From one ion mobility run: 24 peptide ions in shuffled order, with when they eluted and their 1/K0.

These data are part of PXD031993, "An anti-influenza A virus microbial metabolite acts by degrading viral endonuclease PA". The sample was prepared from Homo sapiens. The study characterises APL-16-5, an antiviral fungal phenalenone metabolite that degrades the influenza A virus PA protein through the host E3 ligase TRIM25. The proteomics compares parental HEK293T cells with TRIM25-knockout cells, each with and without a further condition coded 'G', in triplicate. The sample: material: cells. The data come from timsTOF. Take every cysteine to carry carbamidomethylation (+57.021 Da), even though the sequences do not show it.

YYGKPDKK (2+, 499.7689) RT 5.9 min; 1/K0 = 0.825
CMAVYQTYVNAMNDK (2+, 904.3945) RT 51.7 min; 1/K0 = 1.137
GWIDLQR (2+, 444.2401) RT 42.0 min; 1/K0 = 0.800
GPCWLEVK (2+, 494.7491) RT 42.1 min; 1/K0 = 0.845
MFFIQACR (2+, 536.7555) RT 49.3 min; 1/K0 = 0.876
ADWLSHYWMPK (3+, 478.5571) RT 60.1 min; 1/K0 = 0.814
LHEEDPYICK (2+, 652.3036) RT 15.9 min; 1/K0 = 0.958
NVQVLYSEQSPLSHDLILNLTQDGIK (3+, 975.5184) RT 78.7 min; 1/K0 = 1.048
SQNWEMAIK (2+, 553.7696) RT 37.1 min; 1/K0 = 0.887
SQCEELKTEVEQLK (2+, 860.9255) RT 31.9 min; 1/K0 = 1.110
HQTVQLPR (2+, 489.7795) RT 12.9 min; 1/K0 = 0.850
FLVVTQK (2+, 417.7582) RT 28.0 min; 1/K0 = 0.781
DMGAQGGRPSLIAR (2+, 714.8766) RT 23.1 min; 1/K0 = 1.052
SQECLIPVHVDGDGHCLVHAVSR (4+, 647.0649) RT 42.7 min; 1/K0 = 0.918
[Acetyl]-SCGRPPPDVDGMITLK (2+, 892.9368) RT 51.5 min; 1/K0 = 1.106
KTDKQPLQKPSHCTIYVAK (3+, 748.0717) RT 9.7 min; 1/K0 = 0.964
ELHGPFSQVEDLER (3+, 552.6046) RT 46.6 min; 1/K0 = 0.830
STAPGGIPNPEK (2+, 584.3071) RT 26.7 min; 1/K0 = 0.912
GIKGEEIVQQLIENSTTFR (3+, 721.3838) RT 78.9 min; 1/K0 = 0.902
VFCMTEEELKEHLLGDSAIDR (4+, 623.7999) RT 59.9 min; 1/K0 = 0.870
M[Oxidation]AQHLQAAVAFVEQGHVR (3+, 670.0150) RT 38.5 min; 1/K0 = 0.977
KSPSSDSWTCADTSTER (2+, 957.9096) RT 14.2 min; 1/K0 = 1.107
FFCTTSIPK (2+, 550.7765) RT 37.5 min; 1/K0 = 0.883
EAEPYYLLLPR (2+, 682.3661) RT 68.3 min; 1/K0 = 0.977